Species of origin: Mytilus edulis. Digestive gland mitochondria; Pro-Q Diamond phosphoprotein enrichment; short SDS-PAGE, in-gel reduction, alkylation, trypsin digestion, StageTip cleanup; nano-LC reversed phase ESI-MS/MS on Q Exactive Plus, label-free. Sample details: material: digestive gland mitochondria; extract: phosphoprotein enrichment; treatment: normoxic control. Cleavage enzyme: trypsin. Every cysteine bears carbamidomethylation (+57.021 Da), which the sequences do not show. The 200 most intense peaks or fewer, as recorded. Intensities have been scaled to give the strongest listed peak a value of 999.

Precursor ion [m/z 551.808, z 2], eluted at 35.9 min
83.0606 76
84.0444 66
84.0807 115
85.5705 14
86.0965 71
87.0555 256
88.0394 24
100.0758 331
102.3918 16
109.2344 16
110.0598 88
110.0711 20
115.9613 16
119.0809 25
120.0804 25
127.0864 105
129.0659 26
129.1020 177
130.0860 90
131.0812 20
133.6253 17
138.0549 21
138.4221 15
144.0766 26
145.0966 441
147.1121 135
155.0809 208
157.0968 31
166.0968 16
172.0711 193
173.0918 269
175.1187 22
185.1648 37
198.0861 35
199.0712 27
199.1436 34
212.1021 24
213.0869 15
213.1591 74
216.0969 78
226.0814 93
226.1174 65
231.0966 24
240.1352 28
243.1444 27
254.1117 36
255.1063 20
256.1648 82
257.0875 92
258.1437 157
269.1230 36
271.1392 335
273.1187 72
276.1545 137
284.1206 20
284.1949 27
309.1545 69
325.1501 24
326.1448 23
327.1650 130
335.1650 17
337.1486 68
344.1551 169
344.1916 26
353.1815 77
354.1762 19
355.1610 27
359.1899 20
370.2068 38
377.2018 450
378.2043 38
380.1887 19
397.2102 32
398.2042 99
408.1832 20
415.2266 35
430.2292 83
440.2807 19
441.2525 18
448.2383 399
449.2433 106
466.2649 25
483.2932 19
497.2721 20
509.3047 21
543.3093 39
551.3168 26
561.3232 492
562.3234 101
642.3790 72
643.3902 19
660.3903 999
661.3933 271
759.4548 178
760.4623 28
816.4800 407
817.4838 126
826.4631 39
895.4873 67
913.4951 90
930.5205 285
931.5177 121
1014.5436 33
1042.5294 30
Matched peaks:
147.1121	y1 +K
276.1545	y2 +E
377.2018	y3 +T
448.2383	y4 +A
561.3232	y5 +L
660.3903	y6 +V
759.4548	y7 +V
816.4800	y8 +G
930.5205	y9 +N
173.0918	b2 +AT
344.1551	b4 +NG
129.1020	y1-H2O
130.0860	y1-NH3
258.1437	y2-H2O
359.1899	y3-H2O
430.2292	y4-H2O
543.3093	y5-H2O
642.3790	y6-H2O
913.4951	y9-NH3
1014.5436	y10-NH3
155.0809	b2-H2O
269.1230	b3-H2O
326.1448	b4-H2O
145.0966	a2
144.0766	internal NG-CO
157.0968	internal GV
172.0711	internal NG
185.1648	internal VL-CO
198.0861	internal TN-H2O
199.1436	internal VV
213.0869	internal TE-H2O
213.1591	internal VL
216.0969	internal TN
231.0966	internal TE
255.1063	internal TNG-H2O
256.1648	internal GVV
271.1392	internal NGV
273.1187	internal TNG
284.1949	internal VLA
370.2068	internal NGVV
84.0444	immonium E-H2O
84.0807	immonium K-NH3
86.0965	immonium L/I
87.0555	immonium N
378.2043	y3 13C
449.2433	y4 13C
562.3234	y5 13C
661.3933	y6 13C
760.4623	y7 13C
817.4838	y8 13C
931.5177	y9 13C
Top hit: ATNGVVLATEK (secure)
PTMs: none; Calculated monoisotopic mass: 1101.6030 Da; Intensity explained: 77%; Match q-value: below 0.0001; Protein match: Proteasome subunit alpha type (MEDL_62465, A0A8S3UYV2); Taxon: Mytilus edulis; Residues whose order the peaks leave open: A1-T2